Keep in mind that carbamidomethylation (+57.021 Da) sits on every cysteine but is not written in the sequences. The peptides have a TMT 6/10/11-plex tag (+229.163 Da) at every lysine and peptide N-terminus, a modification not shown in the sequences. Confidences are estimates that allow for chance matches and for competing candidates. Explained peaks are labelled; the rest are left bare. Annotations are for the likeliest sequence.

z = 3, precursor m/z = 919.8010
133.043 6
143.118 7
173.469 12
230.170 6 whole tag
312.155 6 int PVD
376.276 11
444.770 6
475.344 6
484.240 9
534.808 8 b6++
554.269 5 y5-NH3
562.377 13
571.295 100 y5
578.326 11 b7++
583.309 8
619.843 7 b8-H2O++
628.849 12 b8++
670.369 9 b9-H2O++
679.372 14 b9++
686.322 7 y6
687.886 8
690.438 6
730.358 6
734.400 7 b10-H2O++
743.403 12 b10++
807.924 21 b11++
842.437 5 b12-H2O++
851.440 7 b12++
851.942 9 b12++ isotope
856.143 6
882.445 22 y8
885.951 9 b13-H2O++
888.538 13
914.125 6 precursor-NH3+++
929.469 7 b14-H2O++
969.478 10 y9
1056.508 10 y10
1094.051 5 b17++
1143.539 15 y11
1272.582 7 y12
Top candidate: KGSYSSSTTQESSSPVDPNNAR (90%)
Mods: only the fixed ones | Calculated monoisotopic mass: 2756.3619 Da | Error: +7.0 ppm | Source protein: Putative phosphoinositide binding protein (CTHT_0026270, G0S6H8) | Stretches of unproven order: K1-S6, P15-V16, P18-R22

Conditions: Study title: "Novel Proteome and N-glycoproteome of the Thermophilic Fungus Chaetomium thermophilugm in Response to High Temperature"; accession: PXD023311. The sample originates from Thermochaetoides thermophila. Conditions of this sample: strain: CGMCC 3.17990; material: mycelium; medium: CCM medium; time: 3 days growth; temperature: 30, 50 and 55 °C mixed in one TMT set; fraction: 2. Protein digestion was performed with trypsin. Peptides were fragmented with HCD and the spectra were recorded on Q Exactive Plus.